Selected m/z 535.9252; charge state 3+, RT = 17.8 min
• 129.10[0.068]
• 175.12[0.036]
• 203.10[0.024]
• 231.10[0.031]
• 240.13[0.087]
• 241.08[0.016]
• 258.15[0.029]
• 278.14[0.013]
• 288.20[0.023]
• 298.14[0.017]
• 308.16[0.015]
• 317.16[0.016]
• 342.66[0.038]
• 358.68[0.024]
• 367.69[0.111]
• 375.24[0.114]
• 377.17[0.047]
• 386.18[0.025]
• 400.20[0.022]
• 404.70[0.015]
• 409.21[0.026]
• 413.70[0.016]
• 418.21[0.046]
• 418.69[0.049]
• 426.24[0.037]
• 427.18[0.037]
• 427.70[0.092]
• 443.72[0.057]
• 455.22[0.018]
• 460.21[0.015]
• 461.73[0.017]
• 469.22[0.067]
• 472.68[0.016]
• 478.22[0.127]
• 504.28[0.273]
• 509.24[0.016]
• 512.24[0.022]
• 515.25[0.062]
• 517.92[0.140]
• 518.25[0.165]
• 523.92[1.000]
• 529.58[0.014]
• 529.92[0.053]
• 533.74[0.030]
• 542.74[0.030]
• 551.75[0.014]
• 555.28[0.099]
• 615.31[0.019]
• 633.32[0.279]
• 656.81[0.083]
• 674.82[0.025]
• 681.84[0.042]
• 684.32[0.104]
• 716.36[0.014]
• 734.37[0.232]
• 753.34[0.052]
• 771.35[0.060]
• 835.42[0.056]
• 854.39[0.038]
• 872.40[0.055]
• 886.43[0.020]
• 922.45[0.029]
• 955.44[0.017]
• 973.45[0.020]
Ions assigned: y1 = 175.12, y2 = 288.20, y3 = 375.24, y4 = 504.28, y5 = 633.32, y5 2+ = 317.16, y6 = 734.37, y6 2+ = 367.69, y7 = 835.42, y7 2+ = 418.21, y8 = 922.45, y8 2+ = 461.73, y12 2+ = 674.82, b2 = 258.15, b4 = 426.24, b5 = 555.28, b5 2+ = 278.14, b6 = 684.32, b6 2+ = 342.66, b7 = 771.35, b7 2+ = 386.18, b8 = 872.40, b9 = 973.45, b10 2+ = 551.75, y5-H2O = 615.31, y5-H2O 2+ = 308.16, y6-H2O = 716.36, y6-H2O 2+ = 358.68, b2-H2O = 240.13, b4-NH3 = 409.21, b7-H2O = 753.34, b7-H2O 2+ = 377.17, b8-H2O = 854.39, b8-H2O 2+ = 427.70, b9-H2O = 955.44, b9-H2O 2+ = 478.22, b10-H2O 2+ = 542.74, precursor-H2O 3+ = 529.92, int. TT = 203.10, int. TE = 231.10, int. EPA = 298.14, int. EPAE = 427.18
Plausible peptides:
1) KEPAEESTTEESLR - 99%
Mods: none
Elemental formula: C65H108N18O29
Neutral mass: 1604.754 Da

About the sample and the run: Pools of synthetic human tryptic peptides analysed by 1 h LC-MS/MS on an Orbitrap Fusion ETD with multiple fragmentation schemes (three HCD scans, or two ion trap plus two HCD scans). Conditions of this sample: run type: standard. Fragmentation technique: HCD. These are synthetic peptides, not a digest.